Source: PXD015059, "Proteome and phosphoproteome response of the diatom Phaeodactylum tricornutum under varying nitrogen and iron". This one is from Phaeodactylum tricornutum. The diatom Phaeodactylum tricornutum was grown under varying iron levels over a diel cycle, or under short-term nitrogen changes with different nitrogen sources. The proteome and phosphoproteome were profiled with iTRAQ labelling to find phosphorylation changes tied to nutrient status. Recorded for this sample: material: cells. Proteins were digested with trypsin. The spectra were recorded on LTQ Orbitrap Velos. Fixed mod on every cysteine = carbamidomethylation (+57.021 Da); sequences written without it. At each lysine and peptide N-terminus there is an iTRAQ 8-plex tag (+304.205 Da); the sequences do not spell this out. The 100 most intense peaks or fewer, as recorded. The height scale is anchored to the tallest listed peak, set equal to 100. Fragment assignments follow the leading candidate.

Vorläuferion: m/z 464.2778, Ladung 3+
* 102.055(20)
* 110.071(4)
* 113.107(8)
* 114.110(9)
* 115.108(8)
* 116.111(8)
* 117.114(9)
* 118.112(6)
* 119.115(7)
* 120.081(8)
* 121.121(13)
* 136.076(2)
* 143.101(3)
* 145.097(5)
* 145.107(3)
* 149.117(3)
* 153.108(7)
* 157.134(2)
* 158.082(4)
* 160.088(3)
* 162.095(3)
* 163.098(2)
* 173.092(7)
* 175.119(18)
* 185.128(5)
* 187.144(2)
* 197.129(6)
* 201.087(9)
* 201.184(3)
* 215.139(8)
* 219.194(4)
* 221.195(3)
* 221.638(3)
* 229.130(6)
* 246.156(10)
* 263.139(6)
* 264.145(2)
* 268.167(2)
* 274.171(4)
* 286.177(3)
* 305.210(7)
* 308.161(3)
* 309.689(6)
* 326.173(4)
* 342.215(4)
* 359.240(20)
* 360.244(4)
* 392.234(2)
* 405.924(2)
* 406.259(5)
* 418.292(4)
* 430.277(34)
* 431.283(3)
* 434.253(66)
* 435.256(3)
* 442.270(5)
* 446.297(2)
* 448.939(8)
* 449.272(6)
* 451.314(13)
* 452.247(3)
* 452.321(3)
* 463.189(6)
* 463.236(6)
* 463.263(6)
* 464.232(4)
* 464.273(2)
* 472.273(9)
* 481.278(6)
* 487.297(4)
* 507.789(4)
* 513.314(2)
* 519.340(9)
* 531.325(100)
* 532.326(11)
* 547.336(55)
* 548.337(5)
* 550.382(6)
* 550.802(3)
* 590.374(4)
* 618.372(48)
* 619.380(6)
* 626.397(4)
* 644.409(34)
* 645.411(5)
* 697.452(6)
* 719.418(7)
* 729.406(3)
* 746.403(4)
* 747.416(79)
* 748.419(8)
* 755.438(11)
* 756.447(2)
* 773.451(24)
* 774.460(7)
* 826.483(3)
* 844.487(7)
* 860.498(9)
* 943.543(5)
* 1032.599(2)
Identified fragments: 102.055: E immonium, 113.107: reporter ion, 114.110: reporter ion, 115.108: reporter ion, 116.111: reporter ion, 117.114: reporter ion, 118.112: reporter ion, 119.115: reporter ion, 121.121: reporter ion, 145.097: int. TA-CO, 157.134: int. LA-CO, 173.092: int. TA, 175.119: y(1), 185.128: int. LA, 187.144: int. IT-CO, 197.129: int. IT-H2O, 201.087: int. AE, 215.139: int. IT, 229.130: y(2)-NH3, 246.156: y(2), 268.167: int. ITA-H2O, 286.177: int. ITA, 305.210: tag ion, 342.215: y(3)-NH3, 359.240: y(3), 360.244: y(3) 13C, 406.259: a(1), 430.277: y(4), 431.283: y(4) 13C, 434.253: b(1), 435.256: b(1) 13C, 513.314: y(5)-H2O, 519.340: a(2), 531.325: y(5), 532.326: y(5) 13C, 547.336: b(2), 548.337: b(2) 13C, 618.372: b(3), 619.380: b(3) 13C, 626.397: y(6)-H2O, 644.409: y(6), 645.411: y(6) 13C, 729.406: b(4)-H2O, 747.416: b(4), 748.419: b(4) 13C, 755.438: y(7)-H2O, 756.447: y(7)-H2O 13C, 773.451: y(7), 774.460: y(7) 13C, 826.483: y(8)-H2O, 844.487: y(8), 860.498: b(5), 943.543: b(6)-H2O
Leading candidate: ELAEITALAR - 0.99
Modifications: only the fixed ones
Calculated monoisotopic mass: 1389.8134 Da
Mass error: -1.3 ppm
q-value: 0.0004
Protein's organism: Phaeodactylum tricornutum
Order not shown by the fragments: none